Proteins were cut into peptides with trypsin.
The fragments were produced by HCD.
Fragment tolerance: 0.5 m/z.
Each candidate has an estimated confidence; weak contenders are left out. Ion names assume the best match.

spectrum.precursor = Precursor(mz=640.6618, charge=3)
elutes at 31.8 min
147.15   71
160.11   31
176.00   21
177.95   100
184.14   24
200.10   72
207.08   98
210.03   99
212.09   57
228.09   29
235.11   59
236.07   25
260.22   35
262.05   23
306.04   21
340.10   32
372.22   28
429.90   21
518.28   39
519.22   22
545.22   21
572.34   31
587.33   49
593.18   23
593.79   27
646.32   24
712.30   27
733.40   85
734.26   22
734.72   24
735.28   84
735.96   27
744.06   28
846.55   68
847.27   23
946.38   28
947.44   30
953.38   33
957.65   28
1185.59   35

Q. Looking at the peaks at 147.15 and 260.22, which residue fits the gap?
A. The spacing comes out at 113.07. That corresponds to leucine or isoleucine (L/I), residue mass 113.08.

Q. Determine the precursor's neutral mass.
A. The calculation (m/z − 1.00728) × 3 returns 1918.964 Da.

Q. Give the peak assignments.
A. 207.08 is a2, 733.40 is y6, 735.28 is b7, 147.15 is y1, 846.55 is y7, 235.11 is b2, 518.28 is y4, 260.22 is y2, 1185.59 is y10, 744.06 is y13^2, 946.38 is b9, 372.22 is y3-NH3, 593.79 is y10^2, 646.32 is y5, 734.26 is y6 13C, 306.04 is b3, 545.22 is b5-H2O or y9^2

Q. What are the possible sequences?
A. YAAKEGDPNQLSKEELK
Assignment confidence: secure
Competing matches: n/a

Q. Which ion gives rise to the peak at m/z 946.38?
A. The ion at m/z 946.38 is b9, corresponding to the first 9 residues (YAAKEGDPN), charge 1+.

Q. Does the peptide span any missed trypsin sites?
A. 2 left uncut: after K4 and K13.

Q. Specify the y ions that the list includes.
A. y1, y2, y4, y5, y6, y7, y10 and y13.

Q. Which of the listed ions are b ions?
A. b2, b3, b7 and b9.